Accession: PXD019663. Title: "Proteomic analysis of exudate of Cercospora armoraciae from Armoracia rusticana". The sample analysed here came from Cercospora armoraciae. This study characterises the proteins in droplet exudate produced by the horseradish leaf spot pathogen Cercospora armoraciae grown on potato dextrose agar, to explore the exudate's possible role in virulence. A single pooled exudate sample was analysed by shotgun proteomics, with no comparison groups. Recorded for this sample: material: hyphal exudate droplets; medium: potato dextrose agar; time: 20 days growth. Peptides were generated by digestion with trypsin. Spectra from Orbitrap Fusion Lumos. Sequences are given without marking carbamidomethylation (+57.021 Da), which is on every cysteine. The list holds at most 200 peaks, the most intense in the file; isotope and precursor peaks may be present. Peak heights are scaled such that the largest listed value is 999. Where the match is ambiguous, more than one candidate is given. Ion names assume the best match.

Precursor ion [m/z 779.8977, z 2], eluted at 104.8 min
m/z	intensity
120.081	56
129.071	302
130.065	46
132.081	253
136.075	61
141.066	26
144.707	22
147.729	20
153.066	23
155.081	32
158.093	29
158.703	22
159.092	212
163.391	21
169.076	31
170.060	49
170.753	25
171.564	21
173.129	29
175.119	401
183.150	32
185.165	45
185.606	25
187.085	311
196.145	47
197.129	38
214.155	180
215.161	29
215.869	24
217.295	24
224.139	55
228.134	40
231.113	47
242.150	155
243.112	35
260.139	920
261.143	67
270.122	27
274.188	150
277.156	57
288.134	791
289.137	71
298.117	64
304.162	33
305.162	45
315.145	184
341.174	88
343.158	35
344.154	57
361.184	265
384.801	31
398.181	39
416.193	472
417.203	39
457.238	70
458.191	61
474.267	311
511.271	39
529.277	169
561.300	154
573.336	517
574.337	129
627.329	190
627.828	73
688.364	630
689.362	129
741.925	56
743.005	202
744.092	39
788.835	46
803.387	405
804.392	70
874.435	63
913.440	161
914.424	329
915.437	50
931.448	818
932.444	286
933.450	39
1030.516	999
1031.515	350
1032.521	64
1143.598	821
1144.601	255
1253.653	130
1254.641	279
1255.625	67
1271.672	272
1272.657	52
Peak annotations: 175.119 [y1], 304.162 [y2], 361.184 [y3], 474.267 [y4], 573.336 [y5], 688.364 [y6], 803.387 [y7], 931.448 [y8], 1030.516 [y9], 1143.598 [y10], 288.134 [b2], 416.193 [b3], 529.277 [b4], 1255.625 [b11], 158.093 [y1-17], 344.154 [y3-17], 457.238 [y4-17], 913.440 [y8-18], 914.424 [y8-17], 1253.653 [y11-18], 1254.641 [y11-17], 627.329 [y11-18^2], 270.122 [b2-18], 398.181 [b3-18], 511.271 [b4-18], 260.139 [a2], 214.155 [int. QL-28], 228.134 [int. VQ], 242.150 [int. QL], 315.145 [int. WQ], 458.191 [int. VQDD], 159.092 [W immonium], 215.161 [int. QL-28 iso1], 261.143 [a2 iso1], 289.137 [b2 iso1], 574.337 [y5 iso1], 627.828 [y11-18^2 iso1], 689.362 [y6 iso1], 804.392 [y7 iso1], 932.444 [y8 iso1], 933.450 [y8 iso2], 1031.515 [y9 iso1], 1032.521 [y9 iso2], 1144.601 [y10 iso1]
Putative peptide: TWQLVQDDVLGER (0.99)
Elemental formula: C68H107N19O23; Theoretical neutral mass: 1557.7787 Da; Error: +1.4 ppm; Matched intensity: 78%; Bond coverage: 11 of 12; Precursor neutral mass: 1557.781 Da